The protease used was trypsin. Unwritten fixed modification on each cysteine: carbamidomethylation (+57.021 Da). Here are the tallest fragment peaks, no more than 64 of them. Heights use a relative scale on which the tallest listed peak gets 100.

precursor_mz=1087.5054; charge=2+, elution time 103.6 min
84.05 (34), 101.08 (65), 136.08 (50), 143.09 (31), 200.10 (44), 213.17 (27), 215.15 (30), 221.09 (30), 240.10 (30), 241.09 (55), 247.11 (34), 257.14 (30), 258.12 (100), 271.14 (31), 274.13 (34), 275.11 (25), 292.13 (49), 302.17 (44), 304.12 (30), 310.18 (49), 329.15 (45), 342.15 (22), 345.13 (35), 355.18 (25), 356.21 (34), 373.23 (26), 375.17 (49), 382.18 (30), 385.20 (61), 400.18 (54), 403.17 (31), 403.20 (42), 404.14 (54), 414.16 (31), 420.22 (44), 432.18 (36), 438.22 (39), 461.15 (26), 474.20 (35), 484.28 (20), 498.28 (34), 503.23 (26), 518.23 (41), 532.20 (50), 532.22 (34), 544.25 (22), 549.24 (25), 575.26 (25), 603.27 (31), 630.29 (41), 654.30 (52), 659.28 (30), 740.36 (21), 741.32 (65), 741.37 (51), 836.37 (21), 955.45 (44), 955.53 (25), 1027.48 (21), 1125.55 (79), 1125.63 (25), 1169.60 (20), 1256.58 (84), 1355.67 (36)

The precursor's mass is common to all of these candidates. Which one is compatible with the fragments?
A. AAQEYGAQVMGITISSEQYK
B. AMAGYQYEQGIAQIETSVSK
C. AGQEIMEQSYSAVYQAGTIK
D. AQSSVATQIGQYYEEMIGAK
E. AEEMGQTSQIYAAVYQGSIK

A, peptide AAQEYGAQVMGITISSEQYK. Series b and y, matched ions: 10 for A, 1 for B, 1 for C, 1 for D and 1 for E.

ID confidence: 99%
Marked peaks:
271.14,b3
302.17,int(TIS)
310.18,y2
345.13,int(SEQ)
382.18,b4-H2O
400.18,b4
403.20,int(MGIT)
420.22,y3-H2O
438.22,y3
549.24,y4-H2O
654.30,y5
741.32,y6
836.37,y7-H2O
955.45,y8
1125.55,y10
1256.58,y11
1355.67,y12